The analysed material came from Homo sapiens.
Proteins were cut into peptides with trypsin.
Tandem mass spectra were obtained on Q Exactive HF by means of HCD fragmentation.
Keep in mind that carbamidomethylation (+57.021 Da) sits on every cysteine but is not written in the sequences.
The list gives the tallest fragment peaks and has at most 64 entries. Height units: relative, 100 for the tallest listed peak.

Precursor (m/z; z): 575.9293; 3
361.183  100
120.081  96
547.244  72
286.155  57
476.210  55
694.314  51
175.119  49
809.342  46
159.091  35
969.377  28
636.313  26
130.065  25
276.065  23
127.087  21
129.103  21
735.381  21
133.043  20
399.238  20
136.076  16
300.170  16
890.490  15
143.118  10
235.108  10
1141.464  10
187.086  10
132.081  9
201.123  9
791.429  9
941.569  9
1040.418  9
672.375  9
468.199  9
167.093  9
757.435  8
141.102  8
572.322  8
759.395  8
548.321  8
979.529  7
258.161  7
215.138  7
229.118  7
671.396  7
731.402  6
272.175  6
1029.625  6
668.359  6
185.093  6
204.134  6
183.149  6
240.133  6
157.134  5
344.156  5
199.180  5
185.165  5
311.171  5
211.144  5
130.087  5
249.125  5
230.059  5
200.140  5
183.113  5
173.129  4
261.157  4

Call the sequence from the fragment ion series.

In neutral form, the 3+ precursor at m/z 575.9293 has a mass of 1724.766 Da.

y series | from C-terminus | start H2O + H+ (19.018):
y1 175.119: +156.101 = R
y? 361.183: +186.064 = a gap (could be W, or A + D, or E + G, in either order)
y? 476.210: +115.027 = D
y? 547.244: +71.034 = A
y? 694.314: +147.070 = F
y? 809.342: +115.028 = D
y? 969.377: +160.035 = C(+57.02)
y? 1040.418: +71.041 = A
y? 1141.464: +101.046 = T
Intact peptide (MH+) less the final y ion: 584.31 = an unresolved gap

b series, N-terminal residue first, counted from a proton (1.007):
b2 286.155: +285.148 = a gap (could be E + R, or V + W, in either order)
b3 399.238: +113.083 = L/I

From b 399.238, y 1141.464 and the neutral mass: 186.08 = W

That gives {285.148}LWTACDFAD{186.064}R; these steps do not settle the rest. Each L may be isoleucine.

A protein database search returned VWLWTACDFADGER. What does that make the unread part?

Gap 285.148 -> VW (285.148)
Gap 186.064 -> GE (186.064)
Peptide mass: 1724.762 Da (calculated).

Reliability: confident, 99%
Ion assignments: 175.119 is y1 | 361.183 is y3 | 476.210 is y4 | 547.244 is y5 | 694.314 is y6 | 809.342 is y7 | 969.377 is y8 | 1040.418 is y9 | 1141.464 is y10 | 286.155 is b2 | 399.238 is b3 | 344.156 is y3-NH3 | 668.359 is b5-H2O | 258.161 is a2 | 272.175 is internal WL-CO | 276.065 is internal CD | 300.170 is internal WL | 120.081 is imm(F) | 133.043 is imm(C(cam)) | 159.091 is imm(W)